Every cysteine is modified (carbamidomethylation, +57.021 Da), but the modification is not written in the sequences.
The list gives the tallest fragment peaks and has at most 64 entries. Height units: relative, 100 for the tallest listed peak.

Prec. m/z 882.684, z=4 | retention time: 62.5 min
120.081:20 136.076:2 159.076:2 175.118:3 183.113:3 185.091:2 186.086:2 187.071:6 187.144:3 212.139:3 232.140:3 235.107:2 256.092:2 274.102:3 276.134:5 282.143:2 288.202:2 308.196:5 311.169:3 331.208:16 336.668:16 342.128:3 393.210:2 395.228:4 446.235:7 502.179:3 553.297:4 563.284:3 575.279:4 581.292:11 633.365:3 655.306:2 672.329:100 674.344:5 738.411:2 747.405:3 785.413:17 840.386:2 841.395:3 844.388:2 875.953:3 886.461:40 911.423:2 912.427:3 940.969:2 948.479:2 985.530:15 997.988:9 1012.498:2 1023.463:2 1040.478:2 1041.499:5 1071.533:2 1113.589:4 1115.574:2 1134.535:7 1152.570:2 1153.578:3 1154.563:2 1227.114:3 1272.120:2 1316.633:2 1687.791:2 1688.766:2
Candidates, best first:
* GESPPLPLDNLGKEFTAGAEEDFQVTLPEDVGR | 90%
Intensity explained: 78%
Backbone bonds with an ion: 15 of 32
Source protein: Polyunsaturated fatty acid lipoxygenase ALOX15B (ALOX15B, O15296)
Position in protein: 31-63
Observed mass: 3526.707 Da
Residues whose order the peaks leave open: G1-E2, P4-L6, P7-E20, E21-D22
Matched peaks:
imm(F) 120.08
a2 159.08
y1 175.12
int SP 185.09
b2 187.07
y2 232.14
b3-H2O 256.09
b3 274.10
int FQ 276.13
int SPP 282.14
int PPL 308.20
y3 331.21
y6^2+ 336.67
int PED 342.13
y7^2+ 393.21
int SPPL 395.23
y4 446.24
a6 553.30
b6-H2O 563.28
y5 575.28
b6 581.29
y6-NH3 655.31
y6 672.33
y7 785.41
y15-NH3^2+ 844.39
y8 886.46
y9 985.53
b20^2+ 1012.50
y10 1113.59
b11-H2O 1115.57
b22^2+ 1134.54
y15-NH3 1687.79

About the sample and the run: The analysed material came from Homo sapiens. The digest was prepared with trypsin. Tandem mass spectra were obtained by HCD.